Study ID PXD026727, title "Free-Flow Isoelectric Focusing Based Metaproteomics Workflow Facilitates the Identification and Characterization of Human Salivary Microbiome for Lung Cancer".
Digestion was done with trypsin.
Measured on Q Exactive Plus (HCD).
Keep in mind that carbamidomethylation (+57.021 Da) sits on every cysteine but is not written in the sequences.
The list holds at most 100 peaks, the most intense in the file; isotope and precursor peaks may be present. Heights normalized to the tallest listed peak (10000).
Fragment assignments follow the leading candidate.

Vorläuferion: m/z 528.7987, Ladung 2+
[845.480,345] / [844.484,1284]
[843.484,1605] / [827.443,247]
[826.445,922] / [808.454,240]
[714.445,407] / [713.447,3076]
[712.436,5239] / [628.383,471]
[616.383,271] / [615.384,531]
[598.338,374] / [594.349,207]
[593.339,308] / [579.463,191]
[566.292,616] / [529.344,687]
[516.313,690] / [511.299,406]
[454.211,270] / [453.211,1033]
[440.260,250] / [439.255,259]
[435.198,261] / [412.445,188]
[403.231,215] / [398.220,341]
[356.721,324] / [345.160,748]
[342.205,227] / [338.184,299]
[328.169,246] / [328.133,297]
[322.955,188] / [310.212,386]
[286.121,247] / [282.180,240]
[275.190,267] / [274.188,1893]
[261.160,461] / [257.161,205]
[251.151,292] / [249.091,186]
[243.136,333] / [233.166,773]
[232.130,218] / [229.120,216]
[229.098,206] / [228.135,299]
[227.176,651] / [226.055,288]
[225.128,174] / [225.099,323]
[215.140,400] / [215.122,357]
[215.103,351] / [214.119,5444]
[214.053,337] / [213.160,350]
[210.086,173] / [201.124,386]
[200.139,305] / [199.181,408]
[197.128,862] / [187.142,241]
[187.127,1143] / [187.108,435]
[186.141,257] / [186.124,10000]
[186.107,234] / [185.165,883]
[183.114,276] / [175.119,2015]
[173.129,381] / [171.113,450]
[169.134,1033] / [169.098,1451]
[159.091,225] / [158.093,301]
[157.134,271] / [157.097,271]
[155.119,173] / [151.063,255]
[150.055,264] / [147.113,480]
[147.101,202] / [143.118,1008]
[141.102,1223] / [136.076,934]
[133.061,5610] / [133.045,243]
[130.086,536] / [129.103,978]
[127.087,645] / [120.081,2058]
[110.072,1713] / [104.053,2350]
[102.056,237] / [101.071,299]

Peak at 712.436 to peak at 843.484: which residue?
Taking the difference yields 131.048, in agreement with methionine (M), residue mass 131.040.

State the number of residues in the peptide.
9 residues.

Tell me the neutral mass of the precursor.
Subtract 1.00728 from the m/z and multiply the result by 2: 1055.583 Da.

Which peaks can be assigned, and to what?
  175.119 y1+ +R
  274.188 y2+ +V
  403.231 y3+ +E
  516.313 y4+ +L
  615.384 y5+ +V
  712.436 y6+ +P
  356.721 y6++
  843.484 y7+ +M
  214.119 b2+ +NV
  345.160 b3+ +M
  158.093 y1-NH3+
  257.161 y2-NH3+
  826.445 y7-NH3+
  328.133 b3-NH3+
  186.124 a2+
  169.134 int(PV-CO)
  185.165 int(VL-CO)
  197.128 int(PV)
  201.124 int(EV-CO)
  213.160 int(VL)
  215.140 int(LE-CO)
  229.098 int(MP)
  229.120 int(EV)
  243.136 int(LE)
  310.212 int(PVL)
  328.169 int(VMP)
  342.205 int(VLE)
  439.255 int(PVLE)
  102.056 immonium E
  104.053 immonium M
  187.127 a2+ M+1
  215.122 b2+ M+1
  275.190 y2+ M+1
  616.383 y5+ M+1
  713.447 y6+ M+1
  714.445 y6+ M+2
  827.443 y7-NH3+ M+1
  844.484 y7+ M+1
  845.480 y7+ M+2

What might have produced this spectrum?
NVMPVLEVR (99%)

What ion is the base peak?
Peak at m/z 186.124, assigned a2+: the first 2 residues (NV), charge 1+, minus CO.

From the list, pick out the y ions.
y1, y2, y3, y4, y5, y6 and y7.

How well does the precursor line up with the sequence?
With a calculated m/z of 528.7972, the error comes to +2.9 ppm.